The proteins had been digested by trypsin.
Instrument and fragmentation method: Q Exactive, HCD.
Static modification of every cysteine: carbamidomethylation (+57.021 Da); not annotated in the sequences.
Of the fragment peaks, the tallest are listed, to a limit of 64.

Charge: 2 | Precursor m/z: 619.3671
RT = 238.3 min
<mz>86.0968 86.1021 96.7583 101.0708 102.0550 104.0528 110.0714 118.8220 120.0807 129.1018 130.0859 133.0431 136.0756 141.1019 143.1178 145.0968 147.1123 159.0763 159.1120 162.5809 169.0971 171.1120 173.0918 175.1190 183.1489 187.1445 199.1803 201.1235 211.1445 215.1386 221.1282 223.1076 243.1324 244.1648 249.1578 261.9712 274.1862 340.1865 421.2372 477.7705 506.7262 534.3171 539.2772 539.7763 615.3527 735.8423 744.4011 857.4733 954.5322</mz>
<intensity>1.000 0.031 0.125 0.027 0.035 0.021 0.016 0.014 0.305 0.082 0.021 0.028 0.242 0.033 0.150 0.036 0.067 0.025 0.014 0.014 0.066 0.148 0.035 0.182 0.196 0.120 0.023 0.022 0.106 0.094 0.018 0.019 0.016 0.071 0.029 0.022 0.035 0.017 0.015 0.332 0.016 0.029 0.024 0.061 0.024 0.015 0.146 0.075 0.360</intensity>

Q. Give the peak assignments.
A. 175.1190 = y1, 274.1862 = y2, 615.3527 = y5, 744.4011 = y6, 857.4733 = y7, 954.5322 = y8, 477.7705 = y8 2+, 534.3171 = y9 2+, 171.1120 = b2, 143.1178 = a2, 183.1489 = internal IP-CO, 211.1445 = internal IP, 215.1386 = internal LE-CO, 243.1324 = internal LE, 340.1865 = internal PLE, 86.0968 = L/I immonium, 102.0550 = E immonium

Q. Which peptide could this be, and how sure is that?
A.
- GIIPLENLNVR 99%

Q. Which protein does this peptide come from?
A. Uncharacterized protein (TRIADDRAFT_53666, B3RPU5, Trichoplax adhaerens), residues 350 to 360.

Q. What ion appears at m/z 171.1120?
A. m/z 171.1120 = b2; the first 2 residues (GI), charge 1+.

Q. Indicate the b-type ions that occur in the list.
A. b2.